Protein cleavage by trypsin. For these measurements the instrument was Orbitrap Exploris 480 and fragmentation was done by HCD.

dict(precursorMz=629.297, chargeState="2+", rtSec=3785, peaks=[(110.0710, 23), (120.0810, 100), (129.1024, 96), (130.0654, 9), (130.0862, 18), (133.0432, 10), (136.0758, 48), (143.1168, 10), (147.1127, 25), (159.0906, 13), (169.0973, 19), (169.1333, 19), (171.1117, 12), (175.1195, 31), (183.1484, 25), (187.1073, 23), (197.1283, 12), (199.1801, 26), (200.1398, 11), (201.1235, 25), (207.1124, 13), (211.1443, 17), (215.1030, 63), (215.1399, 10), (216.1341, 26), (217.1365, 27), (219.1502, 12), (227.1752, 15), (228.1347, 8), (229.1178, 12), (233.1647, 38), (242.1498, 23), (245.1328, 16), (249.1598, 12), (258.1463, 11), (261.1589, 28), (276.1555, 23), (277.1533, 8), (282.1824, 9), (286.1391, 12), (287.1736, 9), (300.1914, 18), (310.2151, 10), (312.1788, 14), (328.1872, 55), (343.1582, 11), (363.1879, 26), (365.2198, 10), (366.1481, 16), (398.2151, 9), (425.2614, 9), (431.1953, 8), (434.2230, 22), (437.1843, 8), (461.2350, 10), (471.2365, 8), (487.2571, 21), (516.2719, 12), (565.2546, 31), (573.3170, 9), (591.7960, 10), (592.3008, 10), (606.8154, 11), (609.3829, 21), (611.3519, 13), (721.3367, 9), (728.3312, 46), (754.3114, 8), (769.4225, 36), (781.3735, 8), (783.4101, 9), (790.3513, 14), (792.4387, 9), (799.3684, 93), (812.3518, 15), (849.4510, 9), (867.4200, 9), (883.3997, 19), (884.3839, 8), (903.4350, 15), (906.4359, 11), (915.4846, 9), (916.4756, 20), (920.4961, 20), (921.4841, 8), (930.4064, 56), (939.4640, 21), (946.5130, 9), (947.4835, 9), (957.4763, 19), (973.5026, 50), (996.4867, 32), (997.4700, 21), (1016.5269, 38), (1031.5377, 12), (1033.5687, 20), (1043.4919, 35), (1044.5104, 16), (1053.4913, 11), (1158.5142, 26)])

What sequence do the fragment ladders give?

Since the precursor at m/z 629.297 has charge 2+, its neutral mass is 1256.579 Da.

In the y series, reading runs from the C-terminus and begins at water plus a proton (19.018):
y2 276.1555: +257.1377 = perhaps E + K, or R + T (order unknown)
y3 363.1879: +87.0324 = S
y4 434.2230: +71.0351 = A
y6 728.3312: +294.1082 = perhaps F + M(+15.99), or M + Y (order unknown)
y7 799.3684: +71.0372 = A
y8 930.4064: +131.0380 = M
y9 1043.4919: +113.0855 = L/I
y10 1158.5142: +115.0223 = D
Gap between the last y ion and the whole peptide (MH+): 99.07 = V

Starting from a proton (1.007), the b series reads from the N-terminus:
b2 215.1030: +214.0957 = perhaps D + V (order unknown)
b3 328.1872: +113.0842 = L/I

Partial sequence: VDLMA[294.1082 Da]AS[257.1377 Da]. Leu and Ile weigh the same, so both are written L.

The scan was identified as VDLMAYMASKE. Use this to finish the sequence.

294.1082 Da is YM, whose residues add up to 294.104.
257.1377 Da is KE, whose residues add up to 257.138.
Whole peptide: calculated 1256.578 Da, measured 1256.579.

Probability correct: 99%
Peaks accounted for:
m/z 799.3684: y7
m/z 215.1030: b2
m/z 930.4064: y8
m/z 328.1872: b3
m/z 136.0758: imm Y
m/z 728.3312: y6
m/z 1043.4919: y9
m/z 363.1879: y3
m/z 1158.5142: y10
m/z 187.1073: a2
m/z 276.1555: y2
m/z 434.2230: y4
m/z 300.1914: a3
m/z 366.1481: MAY internal
m/z 258.1463: y2-H2O
m/z 287.1736: ASK internal
m/z 431.1953: DLMA internal
m/z 437.1843: AYMA internal